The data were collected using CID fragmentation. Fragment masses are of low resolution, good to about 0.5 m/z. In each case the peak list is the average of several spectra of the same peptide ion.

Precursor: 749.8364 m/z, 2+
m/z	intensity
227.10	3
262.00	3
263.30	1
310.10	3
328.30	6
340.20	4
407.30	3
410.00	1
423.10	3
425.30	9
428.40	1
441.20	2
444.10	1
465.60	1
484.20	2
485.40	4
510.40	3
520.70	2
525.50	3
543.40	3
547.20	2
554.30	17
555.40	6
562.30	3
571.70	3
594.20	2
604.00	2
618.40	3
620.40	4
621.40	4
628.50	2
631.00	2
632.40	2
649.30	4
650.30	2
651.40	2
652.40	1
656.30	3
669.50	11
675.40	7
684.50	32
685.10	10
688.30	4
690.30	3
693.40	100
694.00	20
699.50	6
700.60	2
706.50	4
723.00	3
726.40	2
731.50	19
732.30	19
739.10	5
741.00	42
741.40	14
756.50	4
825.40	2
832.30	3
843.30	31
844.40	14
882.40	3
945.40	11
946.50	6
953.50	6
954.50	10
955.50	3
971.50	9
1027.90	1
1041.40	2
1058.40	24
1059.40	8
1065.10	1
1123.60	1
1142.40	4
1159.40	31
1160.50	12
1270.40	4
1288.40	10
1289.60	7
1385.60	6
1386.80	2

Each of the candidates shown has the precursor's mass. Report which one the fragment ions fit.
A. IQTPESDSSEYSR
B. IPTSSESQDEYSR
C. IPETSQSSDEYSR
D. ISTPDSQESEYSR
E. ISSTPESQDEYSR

Choice C, IPETSQSSDEYSR. Matching b and y ions: 10 for A, 9 for B, 16 for C, 7 for D and 9 for E.

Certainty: 0.99
Identified fragments: 262.00 y2 | 425.30 y3 | 554.30 y4 | 669.50 y5 | 756.50 y6 | 843.30 y7 | 971.50 y8 | 1058.40 y9 | 1159.40 y10 | 1288.40 y11 | 1385.60 y12 | 693.40 y12^2 | 340.20 b3 | 441.20 b4 | 656.30 b6 | 945.40 b9 | 407.30 y3-H2O | 825.40 y7-H2O | 953.50 y8-H2O | 954.50 y8-NH3 | 1142.40 y10-NH3 | 1270.40 y11-H2O | 684.50 y12-H2O^2 | 423.10 b4-H2O | 510.40 b5-H2O | 726.40 b7-NH3 | 741.00 precursor-H2O^2 | 555.40 y4 13C | 844.40 y7 13C | 946.50 b9 13C | 955.50 y8-NH3 13C | 1059.40 y9 13C | 1160.50 y10 13C | 1289.60 y11 13C